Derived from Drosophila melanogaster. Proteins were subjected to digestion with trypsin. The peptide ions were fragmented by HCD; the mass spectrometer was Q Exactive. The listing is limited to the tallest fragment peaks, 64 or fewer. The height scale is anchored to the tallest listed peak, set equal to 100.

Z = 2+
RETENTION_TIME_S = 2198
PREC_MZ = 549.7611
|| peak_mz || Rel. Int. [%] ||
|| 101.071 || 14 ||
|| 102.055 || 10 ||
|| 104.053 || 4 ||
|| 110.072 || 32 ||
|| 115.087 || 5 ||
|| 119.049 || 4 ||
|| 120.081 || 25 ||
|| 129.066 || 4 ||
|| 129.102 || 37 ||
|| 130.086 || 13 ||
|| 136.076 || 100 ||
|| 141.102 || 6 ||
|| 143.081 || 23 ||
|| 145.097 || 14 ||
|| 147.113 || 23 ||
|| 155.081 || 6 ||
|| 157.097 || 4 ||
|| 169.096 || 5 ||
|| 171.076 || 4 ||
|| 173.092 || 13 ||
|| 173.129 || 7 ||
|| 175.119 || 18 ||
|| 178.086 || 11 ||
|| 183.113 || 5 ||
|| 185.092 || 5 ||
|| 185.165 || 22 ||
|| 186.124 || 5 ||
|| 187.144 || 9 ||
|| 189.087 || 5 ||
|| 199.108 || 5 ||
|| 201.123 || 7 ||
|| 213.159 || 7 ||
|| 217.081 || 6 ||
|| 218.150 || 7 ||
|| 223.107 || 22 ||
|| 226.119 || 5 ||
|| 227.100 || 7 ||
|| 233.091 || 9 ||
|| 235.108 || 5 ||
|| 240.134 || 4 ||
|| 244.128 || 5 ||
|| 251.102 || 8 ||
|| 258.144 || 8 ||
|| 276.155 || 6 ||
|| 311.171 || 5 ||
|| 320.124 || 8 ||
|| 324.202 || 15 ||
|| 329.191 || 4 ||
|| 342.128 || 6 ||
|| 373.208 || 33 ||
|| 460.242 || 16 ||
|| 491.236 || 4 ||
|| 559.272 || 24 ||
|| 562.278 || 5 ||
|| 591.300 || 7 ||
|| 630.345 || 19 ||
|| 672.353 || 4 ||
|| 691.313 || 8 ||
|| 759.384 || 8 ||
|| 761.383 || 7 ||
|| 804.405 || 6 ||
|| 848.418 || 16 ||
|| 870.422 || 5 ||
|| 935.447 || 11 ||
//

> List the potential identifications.
#1 YSSMGLSPEK, high

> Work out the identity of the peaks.
102.055,imm. E
104.053,imm. M
129.102,y1-H2O
130.086,y1-NH3
136.076,imm. Y
147.113,y1
157.097,int SP-CO
173.129,int LS-CO
183.113,int LS-H2O
185.092,int SP
199.108,int PE-CO
201.123,int LS
223.107,a2
227.100,int PE
233.091,b2-H2O
251.102,b2
258.144,y2-H2O
276.155,y2
320.124,b3-H2O
373.208,y3
460.242,y4
630.345,y6
761.383,y7
848.418,y8
935.447,y9

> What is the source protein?
Protein piwi (piwi, Q9VKM1), residues 780 to 789.